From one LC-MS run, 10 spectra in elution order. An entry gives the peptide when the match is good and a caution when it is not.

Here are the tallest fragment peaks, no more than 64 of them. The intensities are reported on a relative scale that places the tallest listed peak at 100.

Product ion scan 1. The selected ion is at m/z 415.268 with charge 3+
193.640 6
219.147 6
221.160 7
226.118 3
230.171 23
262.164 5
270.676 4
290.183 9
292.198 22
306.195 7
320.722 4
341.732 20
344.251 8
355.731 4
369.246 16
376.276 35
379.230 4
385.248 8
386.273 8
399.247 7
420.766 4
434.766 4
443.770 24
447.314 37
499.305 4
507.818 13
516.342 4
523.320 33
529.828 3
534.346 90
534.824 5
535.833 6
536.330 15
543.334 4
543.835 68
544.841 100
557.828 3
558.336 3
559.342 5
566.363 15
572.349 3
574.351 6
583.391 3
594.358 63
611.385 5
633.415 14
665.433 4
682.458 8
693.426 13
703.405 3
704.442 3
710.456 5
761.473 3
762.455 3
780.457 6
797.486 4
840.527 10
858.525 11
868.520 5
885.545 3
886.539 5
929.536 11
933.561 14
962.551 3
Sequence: (tmt)-RPGAVSAK(tmt)
Conf.: 90%
Matched peaks: 193.640 is b(1)²⁺, 226.118 is int(PGA), 230.171 is intact tag, 262.164 is b(3)-NH3²⁺, 270.676 is b(3)²⁺, 306.195 is b(4)²⁺, 355.731 is b(5)²⁺, 376.276 is y(1), 386.273 is b(1), 399.247 is b(6)²⁺, 420.766 is y(7)-H2O²⁺, 434.766 is b(7)²⁺, 447.314 is y(2), 523.320 is b(3)-NH3, 534.346 is y(3), 583.391 is a(4), 594.358 is b(4)-NH3, 611.385 is b(4), 633.415 is y(4), 682.458 is a(5), 693.426 is b(5)-NH3, 710.456 is b(5), 761.473 is y(6), 780.457 is b(6)-NH3, 797.486 is b(6), 840.527 is a(7), 858.525 is y(7), 868.520 is b(7)

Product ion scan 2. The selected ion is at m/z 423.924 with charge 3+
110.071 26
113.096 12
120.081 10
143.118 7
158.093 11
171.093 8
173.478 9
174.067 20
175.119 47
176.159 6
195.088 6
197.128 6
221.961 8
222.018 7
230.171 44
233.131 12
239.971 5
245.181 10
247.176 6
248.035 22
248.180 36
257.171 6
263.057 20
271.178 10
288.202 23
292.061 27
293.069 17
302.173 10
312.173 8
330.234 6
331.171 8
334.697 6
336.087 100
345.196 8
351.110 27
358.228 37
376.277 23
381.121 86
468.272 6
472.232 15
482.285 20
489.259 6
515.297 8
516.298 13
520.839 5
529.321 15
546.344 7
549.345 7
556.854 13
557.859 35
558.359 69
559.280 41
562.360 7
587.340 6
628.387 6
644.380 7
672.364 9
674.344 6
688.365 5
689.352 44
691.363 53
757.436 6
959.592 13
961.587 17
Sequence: (tmt)-AVEVEHK(tmt)
Conf.: 35%
Not ruled out: other (confidence 65%)
Matched peaks: 110.071 is H immonium, 230.171 is intact tag, 257.171 is y(2)²⁺, 376.277 is y(1), 529.321 is b(3), 628.387 is b(4), 757.436 is b(5)

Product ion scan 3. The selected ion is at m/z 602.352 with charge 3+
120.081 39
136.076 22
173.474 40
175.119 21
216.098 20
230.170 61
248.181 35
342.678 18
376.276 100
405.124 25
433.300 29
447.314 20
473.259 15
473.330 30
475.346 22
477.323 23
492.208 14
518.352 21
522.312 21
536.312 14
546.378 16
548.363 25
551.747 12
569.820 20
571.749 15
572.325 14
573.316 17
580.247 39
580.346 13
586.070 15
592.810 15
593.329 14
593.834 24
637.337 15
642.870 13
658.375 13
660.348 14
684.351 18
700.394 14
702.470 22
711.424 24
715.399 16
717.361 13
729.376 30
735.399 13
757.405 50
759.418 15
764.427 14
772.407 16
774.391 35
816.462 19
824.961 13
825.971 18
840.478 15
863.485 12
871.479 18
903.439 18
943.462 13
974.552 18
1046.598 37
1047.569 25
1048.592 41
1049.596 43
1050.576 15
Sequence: unknown

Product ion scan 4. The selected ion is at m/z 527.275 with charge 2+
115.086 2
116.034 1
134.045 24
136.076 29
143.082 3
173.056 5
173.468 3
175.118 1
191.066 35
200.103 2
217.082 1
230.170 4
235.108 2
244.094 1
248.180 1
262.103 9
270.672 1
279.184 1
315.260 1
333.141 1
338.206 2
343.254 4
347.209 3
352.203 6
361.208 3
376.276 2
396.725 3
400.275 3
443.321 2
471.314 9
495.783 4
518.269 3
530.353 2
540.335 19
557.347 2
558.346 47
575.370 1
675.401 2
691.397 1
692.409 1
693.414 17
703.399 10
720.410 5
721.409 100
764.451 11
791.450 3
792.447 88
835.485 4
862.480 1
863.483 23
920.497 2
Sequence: unidentified

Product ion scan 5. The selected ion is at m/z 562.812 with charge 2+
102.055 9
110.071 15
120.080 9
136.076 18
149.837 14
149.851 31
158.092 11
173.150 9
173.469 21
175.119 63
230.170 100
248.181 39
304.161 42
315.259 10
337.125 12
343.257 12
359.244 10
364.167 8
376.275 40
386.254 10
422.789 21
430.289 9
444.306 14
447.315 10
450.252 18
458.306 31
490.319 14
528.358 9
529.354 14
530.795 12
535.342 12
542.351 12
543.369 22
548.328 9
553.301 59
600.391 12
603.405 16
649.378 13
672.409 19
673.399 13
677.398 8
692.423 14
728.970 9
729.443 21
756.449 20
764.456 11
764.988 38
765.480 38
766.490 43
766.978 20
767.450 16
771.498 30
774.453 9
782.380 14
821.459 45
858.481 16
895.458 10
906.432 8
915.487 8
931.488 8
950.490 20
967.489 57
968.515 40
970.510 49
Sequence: (tmt)-LSVYEER
Conf.: 70%
Not ruled out: other (confidence 30%)
Matched peaks: 102.055 is E immonium, 136.076 is Y immonium, 158.092 is y(1)-NH3, 175.119 is y(1), 230.170 is intact tag, 304.161 is y(2), 315.259 is a(1), 343.257 is b(1), 430.289 is b(2), 529.354 is b(3), 692.423 is b(4), 782.380 is y(6), 821.459 is b(5), 950.490 is b(6)

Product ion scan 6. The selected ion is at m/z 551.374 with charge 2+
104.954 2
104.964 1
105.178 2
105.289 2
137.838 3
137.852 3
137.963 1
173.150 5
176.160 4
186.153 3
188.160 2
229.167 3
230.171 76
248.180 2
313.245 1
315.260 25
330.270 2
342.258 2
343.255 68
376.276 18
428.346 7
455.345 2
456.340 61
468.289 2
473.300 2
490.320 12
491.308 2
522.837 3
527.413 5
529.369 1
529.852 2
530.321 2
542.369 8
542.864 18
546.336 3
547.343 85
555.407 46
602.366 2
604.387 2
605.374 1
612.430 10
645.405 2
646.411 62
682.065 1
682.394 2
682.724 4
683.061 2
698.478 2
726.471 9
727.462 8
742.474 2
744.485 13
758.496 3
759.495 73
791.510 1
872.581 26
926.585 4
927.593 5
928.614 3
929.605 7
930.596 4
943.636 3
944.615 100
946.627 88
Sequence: none found

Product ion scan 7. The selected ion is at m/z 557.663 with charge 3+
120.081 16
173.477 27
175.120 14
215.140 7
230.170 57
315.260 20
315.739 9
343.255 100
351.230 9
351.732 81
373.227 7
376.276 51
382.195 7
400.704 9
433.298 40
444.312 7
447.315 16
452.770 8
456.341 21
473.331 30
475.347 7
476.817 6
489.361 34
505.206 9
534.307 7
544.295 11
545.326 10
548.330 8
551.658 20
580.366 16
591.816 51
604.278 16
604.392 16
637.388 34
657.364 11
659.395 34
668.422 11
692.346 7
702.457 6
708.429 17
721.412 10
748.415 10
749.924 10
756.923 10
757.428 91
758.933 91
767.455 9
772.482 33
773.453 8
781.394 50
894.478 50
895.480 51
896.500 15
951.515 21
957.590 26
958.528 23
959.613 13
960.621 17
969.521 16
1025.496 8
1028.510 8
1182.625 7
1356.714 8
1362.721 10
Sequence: unidentified

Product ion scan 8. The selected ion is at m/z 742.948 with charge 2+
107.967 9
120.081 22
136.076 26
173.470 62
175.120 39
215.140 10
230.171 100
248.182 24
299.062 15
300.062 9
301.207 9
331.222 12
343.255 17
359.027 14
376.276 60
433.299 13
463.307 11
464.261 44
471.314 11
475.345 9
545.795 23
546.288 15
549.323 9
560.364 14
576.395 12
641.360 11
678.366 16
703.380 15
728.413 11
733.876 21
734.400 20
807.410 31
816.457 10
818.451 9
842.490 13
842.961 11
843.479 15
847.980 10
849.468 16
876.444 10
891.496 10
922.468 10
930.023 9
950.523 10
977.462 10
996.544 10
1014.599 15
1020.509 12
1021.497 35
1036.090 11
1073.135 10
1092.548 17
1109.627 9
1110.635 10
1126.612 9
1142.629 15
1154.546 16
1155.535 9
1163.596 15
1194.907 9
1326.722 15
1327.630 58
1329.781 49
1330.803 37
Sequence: (tmt)-LQYSQFLK(tmt)
Conf.: 50%
Not ruled out: other (confidence 50%)
Matched peaks: 120.081 is F immonium, 136.076 is Y immonium, 230.171 is intact tag, 343.255 is b(1), 376.276 is y(1), 471.314 is b(2), 849.468 is b(5), 996.544 is b(6), 1014.599 is y(6), 1109.627 is b(7), 1110.635 is b(7) M+1, 1142.629 is y(7)

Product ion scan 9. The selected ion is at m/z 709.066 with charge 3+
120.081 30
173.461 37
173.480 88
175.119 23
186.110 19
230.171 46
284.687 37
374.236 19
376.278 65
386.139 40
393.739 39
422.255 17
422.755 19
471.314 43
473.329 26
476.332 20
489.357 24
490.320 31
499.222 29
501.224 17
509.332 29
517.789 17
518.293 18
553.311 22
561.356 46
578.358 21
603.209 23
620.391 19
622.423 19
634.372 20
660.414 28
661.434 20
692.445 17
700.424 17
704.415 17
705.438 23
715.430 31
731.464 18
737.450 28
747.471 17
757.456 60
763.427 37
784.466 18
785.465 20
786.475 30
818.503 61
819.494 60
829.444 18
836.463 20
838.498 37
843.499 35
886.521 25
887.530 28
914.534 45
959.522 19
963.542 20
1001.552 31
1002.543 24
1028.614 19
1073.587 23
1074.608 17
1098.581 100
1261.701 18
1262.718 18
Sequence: (tmt)-AGLPFAGALPEDPVLSSVR
Conf.: 95%
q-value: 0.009
Matched peaks: 120.081 is F immonium, 175.119 is y(1), 230.171 is intact tag, 471.314 is b(3), 660.414 is y(6), 715.430 is b(5), 757.456 is y(7), 786.475 is b(6), 843.499 is b(7), 914.534 is b(8), 1098.581 is y(10)

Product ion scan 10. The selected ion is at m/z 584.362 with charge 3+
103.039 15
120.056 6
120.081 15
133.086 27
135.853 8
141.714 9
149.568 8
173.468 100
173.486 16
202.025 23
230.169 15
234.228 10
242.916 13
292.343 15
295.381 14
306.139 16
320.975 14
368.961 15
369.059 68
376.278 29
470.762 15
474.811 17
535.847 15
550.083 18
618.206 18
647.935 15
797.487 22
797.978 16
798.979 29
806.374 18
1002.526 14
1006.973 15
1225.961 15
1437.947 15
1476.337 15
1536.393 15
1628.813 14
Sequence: unassigned

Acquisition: Sample source (organism): Chlamydomonas reinhardtii. Recorded for this sample: material: extracellular vesicles from culture medium. Proteolysis was carried out with trypsin. For these measurements the instrument was Orbitrap Fusion and fragmentation was done by HCD.